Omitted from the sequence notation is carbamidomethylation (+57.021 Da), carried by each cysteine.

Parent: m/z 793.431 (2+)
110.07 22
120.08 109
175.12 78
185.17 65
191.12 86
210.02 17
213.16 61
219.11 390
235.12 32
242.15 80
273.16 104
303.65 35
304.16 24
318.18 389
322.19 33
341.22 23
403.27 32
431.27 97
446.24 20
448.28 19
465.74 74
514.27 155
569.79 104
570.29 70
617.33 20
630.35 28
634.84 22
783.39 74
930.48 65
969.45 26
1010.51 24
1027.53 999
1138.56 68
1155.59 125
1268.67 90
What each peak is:
ion	m/z
imm H	110.07
imm F	120.08
y_1	175.12
int VL-CO	185.17
a_2	191.12
int VL	213.16
b_2	219.11
int PH	235.12
int LQ	242.15
y_2	304.16
b_3	318.18
int VLQ	341.22
a_4	403.27
b_4	431.27
y_7++	465.74
y_8++	514.27
y_9-NH3++	569.79
y_5	630.35
y_10++	634.84
y_7	930.48
y_8-NH3	1010.51
y_8	1027.53
y_9-NH3	1138.56
y_9	1155.59
y_10	1268.67
Leading candidate: FAVLQPHYNLVER
Est. probability: 99%
Close rivals: none found
Formula: C74H112N20O19
Theoretical neutral mass: 1584.8413 Da
Matched intensity: 89%
Protein match: Aldo/keto reductase (RAM_46730, A0A9R0P7Y6)
Location: 168-180

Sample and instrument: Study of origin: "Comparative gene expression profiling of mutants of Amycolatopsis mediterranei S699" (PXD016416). Material from Amycolatopsis mediterranei S699 was analysed. Recorded for this sample: material: cells. Proteins were cut into peptides with trypsin. Data were collected on Q Exactive.